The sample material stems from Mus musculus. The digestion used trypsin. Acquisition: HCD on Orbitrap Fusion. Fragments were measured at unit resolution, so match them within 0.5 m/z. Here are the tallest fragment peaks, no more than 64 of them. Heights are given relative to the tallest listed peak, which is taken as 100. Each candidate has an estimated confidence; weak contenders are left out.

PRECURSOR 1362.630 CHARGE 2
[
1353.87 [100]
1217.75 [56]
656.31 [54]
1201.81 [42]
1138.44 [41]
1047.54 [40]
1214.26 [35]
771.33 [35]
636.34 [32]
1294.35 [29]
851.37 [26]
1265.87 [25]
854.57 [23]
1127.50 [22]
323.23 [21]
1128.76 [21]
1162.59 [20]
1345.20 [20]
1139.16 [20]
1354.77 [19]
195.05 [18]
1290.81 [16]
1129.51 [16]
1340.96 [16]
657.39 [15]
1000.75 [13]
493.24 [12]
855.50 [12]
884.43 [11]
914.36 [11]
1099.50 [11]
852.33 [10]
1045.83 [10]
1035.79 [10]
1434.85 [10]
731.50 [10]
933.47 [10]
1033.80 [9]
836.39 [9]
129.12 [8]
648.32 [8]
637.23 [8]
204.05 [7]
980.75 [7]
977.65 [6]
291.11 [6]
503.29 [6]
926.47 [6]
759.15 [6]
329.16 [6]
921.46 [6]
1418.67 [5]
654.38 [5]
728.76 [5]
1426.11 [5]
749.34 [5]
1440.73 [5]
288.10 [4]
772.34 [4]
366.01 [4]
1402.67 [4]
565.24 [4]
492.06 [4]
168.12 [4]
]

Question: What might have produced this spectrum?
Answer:
1. HGKPTDNTPATWKQDYIDYSDSGK: 0.99

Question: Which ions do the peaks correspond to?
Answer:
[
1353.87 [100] precursor-H2O 2+
1217.75 [56] b(21) 2+
656.31 [54] y(6)
1201.81 [42] y(21) 2+
1138.44 [41] ?
1047.54 [40] y(9)
1214.26 [35] ?
771.33 [35] y(7)
636.34 [32] b(6)
1294.35 [29] y(23) 2+
851.37 [26] b(8)
1265.87 [25] y(22) 2+
854.57 [23] ?
1127.50 [22] ?
323.23 [21] b(3)
1128.76 [21] ?
1162.59 [20] y(10)
1345.20 [20] ?
1139.16 [20] ?
1354.77 [19] ?
195.05 [18] b(2)
1290.81 [16] ?
1129.51 [16] ?
1340.96 [16] ?
657.39 [15] y(6) 13C
1000.75 [13] ?
493.24 [12] y(5)
855.50 [12] ?
884.43 [11] y(8)
914.36 [11] ?
1099.50 [11] ?
852.33 [10] b(8) 13C
1045.83 [10] ?
1035.79 [10] ?
1434.85 [10] b(13)
731.50 [10] ?
933.47 [10] ?
1033.80 [9] ?
836.39 [9] ?
129.12 [8] y(1)-H2O
648.32 [8] ?
637.23 [8] b(6) 13C
204.05 [7] y(2)
980.75 [7] ?
977.65 [6] b(17) 2+
291.11 [6] y(3)
503.29 [6] b(5)-H2O
926.47 [6] ?
759.15 [6] ?
329.16 [6] ?
921.46 [6] ?
1418.67 [5] y(12)
654.38 [5] ?
728.76 [5] ?
1426.11 [5] ?
749.34 [5] ?
1440.73 [5] ?
288.10 [4] ?
772.34 [4] y(7) 13C
366.01 [4] ?
1402.67 [4] ?
565.24 [4] ?
492.06 [4] ?
168.12 [4] ?
]

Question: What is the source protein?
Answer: H/ACA ribonucleoprotein complex subunit DKC1 (Dkc1, Q9ESX5), residues 401 to 424.

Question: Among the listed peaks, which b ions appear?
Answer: b2, b3, b6, b8, b13, b17 and b21.

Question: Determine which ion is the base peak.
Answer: m/z 1353.87 corresponds to precursor-H2O 2+, i.e. the whole peptide after loss of water.

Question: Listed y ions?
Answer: y2, y3, y5, y6, y7, y8, y9, y10, y12, y21, y22 and y23.